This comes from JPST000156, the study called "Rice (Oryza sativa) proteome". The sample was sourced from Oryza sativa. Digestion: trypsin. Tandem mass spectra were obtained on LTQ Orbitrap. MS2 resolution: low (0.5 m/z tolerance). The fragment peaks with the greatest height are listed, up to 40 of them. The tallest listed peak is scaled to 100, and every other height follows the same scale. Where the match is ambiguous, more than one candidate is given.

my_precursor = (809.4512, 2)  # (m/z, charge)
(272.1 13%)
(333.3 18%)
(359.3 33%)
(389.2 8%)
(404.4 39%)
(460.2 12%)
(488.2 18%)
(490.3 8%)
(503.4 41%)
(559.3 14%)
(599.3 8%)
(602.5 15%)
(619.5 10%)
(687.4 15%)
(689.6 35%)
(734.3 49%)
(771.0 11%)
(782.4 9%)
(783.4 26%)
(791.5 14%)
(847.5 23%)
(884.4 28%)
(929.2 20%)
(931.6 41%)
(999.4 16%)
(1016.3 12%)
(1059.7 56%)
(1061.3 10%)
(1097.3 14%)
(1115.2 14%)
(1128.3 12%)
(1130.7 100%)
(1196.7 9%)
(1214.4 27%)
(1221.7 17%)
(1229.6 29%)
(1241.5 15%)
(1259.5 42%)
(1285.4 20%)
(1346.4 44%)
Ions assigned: {"y3 +SAR": 333.3, "y4 +A": 404.4, "y5 +V": 503.4, "y6 +V": 602.5, "y7 +S": 689.6, "y9 +LE": 931.6, "y10 +Q": 1059.7, "y11 +A": 1130.7, "y12 +V": 1229.6, "b4": 389.2, "b5 +V": 488.2, "b6 +A": 559.3, "b7 +Q": 687.4, "b10 +LES": 1016.3, "b8-H2O": 782.4, "b8-NH3": 783.4, "b10-NH3": 999.4, "b12-H2O": 1196.7}
Candidate sequences:
- FGALVAQLESVVASAR, 99%
Modified residues: none; Calculated mass: 1616.8886 Da; Mass error: -0.5 ppm; Explained intensity: 53%; Neutral mass: 1616.888 Da